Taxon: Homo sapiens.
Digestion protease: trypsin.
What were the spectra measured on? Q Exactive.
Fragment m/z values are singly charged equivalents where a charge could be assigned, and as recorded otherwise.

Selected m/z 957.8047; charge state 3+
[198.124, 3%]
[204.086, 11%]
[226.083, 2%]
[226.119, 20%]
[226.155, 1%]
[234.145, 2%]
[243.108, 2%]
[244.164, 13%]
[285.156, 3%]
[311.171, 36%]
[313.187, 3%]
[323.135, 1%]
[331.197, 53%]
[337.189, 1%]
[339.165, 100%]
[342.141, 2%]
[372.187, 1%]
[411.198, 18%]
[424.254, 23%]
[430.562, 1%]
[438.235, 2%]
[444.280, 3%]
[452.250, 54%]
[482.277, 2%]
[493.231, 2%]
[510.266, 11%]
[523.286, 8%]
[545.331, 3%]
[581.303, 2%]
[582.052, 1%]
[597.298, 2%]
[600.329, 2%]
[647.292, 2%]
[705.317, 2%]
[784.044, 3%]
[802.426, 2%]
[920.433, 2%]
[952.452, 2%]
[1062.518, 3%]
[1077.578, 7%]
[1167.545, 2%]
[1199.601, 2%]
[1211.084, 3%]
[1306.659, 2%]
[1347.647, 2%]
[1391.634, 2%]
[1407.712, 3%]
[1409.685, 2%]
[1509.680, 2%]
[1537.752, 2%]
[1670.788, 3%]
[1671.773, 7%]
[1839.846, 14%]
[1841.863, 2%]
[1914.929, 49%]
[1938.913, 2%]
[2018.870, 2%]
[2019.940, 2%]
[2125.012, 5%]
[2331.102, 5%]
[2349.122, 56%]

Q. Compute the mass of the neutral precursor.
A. Multiplying (m/z − 1.00728) by 3 gives a neutral mass of 2870.392 Da.

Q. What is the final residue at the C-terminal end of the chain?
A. Lysine [K].

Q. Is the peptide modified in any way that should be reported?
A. Yes. Modification entry: cyclisation to pyroglutamate on the N-terminus.

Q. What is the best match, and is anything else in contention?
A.
- (pyro)-QNLLAPQNAVSSEETNDFKQETLPSK (very strong, 99%)

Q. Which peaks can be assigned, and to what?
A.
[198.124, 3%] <int. PQ-CO>
[204.086, 11%] <?>
[226.083, 2%] <b2>
[226.119, 20%] <int. PQ>
[226.155, 1%] <?>
[234.145, 2%] <y2>
[243.108, 2%] <int. QN>
[244.164, 13%] <?>
[285.156, 3%] <int. NAV>
[311.171, 36%] <a3>
[313.187, 3%] <y3-H2O>
[323.135, 1%] <?>
[331.197, 53%] <y3>
[337.189, 1%] <?>
[339.165, 100%] <b3>
[342.141, 2%] <?>
[372.187, 1%] <int. NAVS>
[411.198, 18%] <int. APQN>
[424.254, 23%] <a4>
[430.562, 1%] <?>
[438.235, 2%] <?>
[444.280, 3%] <y4>
[452.250, 54%] <b4>
[482.277, 2%] <?>
[493.231, 2%] <?>
[510.266, 11%] <int. PQNAV>
[523.286, 8%] <b5>
[545.331, 3%] <y5>
[581.303, 2%] <?>
[582.052, 1%] <?>
[597.298, 2%] <int. PQNAVS>
[600.329, 2%] <?>
[647.292, 2%] <?>
[705.317, 2%] <?>
[784.044, 3%] <?>
[802.426, 2%] <y7>
[920.433, 2%] <y16 2+>
[952.452, 2%] <?>
[1062.518, 3%] <y19 2+>
[1077.578, 7%] <y9>
[1167.545, 2%] <?>
[1199.601, 2%] <?>
[1211.084, 3%] <?>
[1306.659, 2%] <y11>
[1347.647, 2%] <?>
[1391.634, 2%] <?>
[1407.712, 3%] <y12>
[1409.685, 2%] <?>
[1509.680, 2%] <?>
[1537.752, 2%] <?>
[1670.788, 3%] <?>
[1671.773, 7%] <?>
[1839.846, 14%] <y16>
[1841.863, 2%] <?>
[1914.929, 49%] <?>
[1938.913, 2%] <y17>
[2018.870, 2%] <?>
[2019.940, 2%] <?>
[2125.012, 5%] <?>
[2331.102, 5%] <y21-H2O>
[2349.122, 56%] <y21>

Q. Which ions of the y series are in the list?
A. y2, y3, y4, y5, y7, y9, y11, y12, y16, y17, y19 and y21.

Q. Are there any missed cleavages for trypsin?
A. Total missed: 1 (after K19).

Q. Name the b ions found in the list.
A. b2, b3, b4 and b5.